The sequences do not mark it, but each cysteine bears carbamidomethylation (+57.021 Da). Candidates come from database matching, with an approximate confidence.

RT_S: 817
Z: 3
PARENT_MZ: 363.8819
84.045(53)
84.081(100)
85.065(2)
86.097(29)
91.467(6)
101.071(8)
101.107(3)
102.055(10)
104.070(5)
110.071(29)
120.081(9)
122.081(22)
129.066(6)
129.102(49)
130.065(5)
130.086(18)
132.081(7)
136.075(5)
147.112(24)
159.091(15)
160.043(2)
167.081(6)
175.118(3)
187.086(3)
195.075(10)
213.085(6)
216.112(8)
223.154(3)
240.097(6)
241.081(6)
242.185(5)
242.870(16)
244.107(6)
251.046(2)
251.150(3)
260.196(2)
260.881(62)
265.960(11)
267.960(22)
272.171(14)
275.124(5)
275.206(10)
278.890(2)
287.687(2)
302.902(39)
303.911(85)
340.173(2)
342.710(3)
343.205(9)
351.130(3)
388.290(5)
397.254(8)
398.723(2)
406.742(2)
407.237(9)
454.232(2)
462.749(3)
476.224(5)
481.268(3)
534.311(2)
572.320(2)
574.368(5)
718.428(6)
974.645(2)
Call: KGWALHHLK
P(correct): 0.99
Modifications: none; Elemental formula: C52H80N16O10; Monoisotopic mass: 1088.6243 Da; Protein: Protein disulfide isomerase CRELD1 (CRELD1, Q96HD1); Position in protein: 234-242; Observed mass: 1088.624 Da; Order taken from the database: G2-W3, A4-L5
Labelled peaks: 147.112 [y1], 260.196 [y2], 397.254 [y3], 534.311 [y4], 718.428 [y6], 481.268 [y8++], 129.102 [y1-H2O], 130.086 [y1-NH3], 242.185 [y2-H2O], 101.107 [a1], 84.081 [imm(K-NH3)], 86.097 [imm(L/I)], 110.071 [imm(H)], 159.091 [imm(W)]

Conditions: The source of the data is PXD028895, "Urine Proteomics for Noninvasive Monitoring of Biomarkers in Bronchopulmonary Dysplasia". Sample species: Homo sapiens. Sample conditions: material: urine; time: within 72 hours of birth; extract: MStern Blotting tryptic digest. Protease for the digest: trypsin. These are HCD spectra acquired on Q Exactive.